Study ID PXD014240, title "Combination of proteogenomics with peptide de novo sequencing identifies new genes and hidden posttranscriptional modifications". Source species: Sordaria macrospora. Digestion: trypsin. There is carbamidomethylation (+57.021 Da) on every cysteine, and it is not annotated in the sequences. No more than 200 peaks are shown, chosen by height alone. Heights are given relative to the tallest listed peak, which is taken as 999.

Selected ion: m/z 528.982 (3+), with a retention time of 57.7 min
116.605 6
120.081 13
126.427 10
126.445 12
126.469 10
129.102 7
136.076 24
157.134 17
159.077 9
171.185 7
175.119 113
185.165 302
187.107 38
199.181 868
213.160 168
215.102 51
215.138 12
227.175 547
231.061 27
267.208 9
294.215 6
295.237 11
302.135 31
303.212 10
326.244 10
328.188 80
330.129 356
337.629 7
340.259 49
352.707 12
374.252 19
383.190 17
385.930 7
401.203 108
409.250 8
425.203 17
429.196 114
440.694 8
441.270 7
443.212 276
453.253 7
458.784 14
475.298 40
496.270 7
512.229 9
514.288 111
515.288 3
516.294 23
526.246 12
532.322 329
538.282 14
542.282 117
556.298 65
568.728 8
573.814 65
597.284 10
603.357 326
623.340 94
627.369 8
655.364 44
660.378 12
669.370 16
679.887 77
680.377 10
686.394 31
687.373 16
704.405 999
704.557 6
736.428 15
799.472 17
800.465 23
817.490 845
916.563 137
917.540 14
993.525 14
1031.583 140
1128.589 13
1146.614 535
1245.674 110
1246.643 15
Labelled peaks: [(704.405, "y7"), (199.181, "a2"), (817.490, "y8"), (227.175, "b2"), (1146.614, "y11"), (330.129, "int. VDD"), (532.322, "y5"), (603.357, "y6"), (185.165, "int. IV-CO"), (443.212, "int. IVDD"), (213.160, "int. IV"), (1031.583, "y10"), (916.563, "y9"), (429.196, "int. VDDV"), (175.119, "y1"), (1245.674, "y12"), (623.340, "y12 2+"), (328.188, "int. IVD"), (679.887, "y13 2+"), (573.814, "y11 2+"), (215.102, "int. VD"), (340.259, "b3"), (475.298, "y4"), (187.107, "int. VD-CO"), (686.394, "y7-H2O"), (231.061, "int. DD"), (516.294, "y10 2+"), (800.465, "y8-NH3"), (374.252, "y3"), (799.472, "y8-H2O"), (687.373, "y7-NH3"), (736.428, "y14 2+"), (458.784, "y9 2+"), (1128.589, "y11-H2O"), (352.707, "y7 2+"), (215.138, "int. IT"), (303.212, "y2"), (326.244, "int. LIV"), (159.077, "int. GT"), (409.250, "y8 2+"), (441.270, "int. LIVD")]
Putative peptide: ILIVDDVITAGTAKR
Confidence: 0.99
Other candidates: none in contention
PTMs: none
Calculated mass: 1583.9247 Da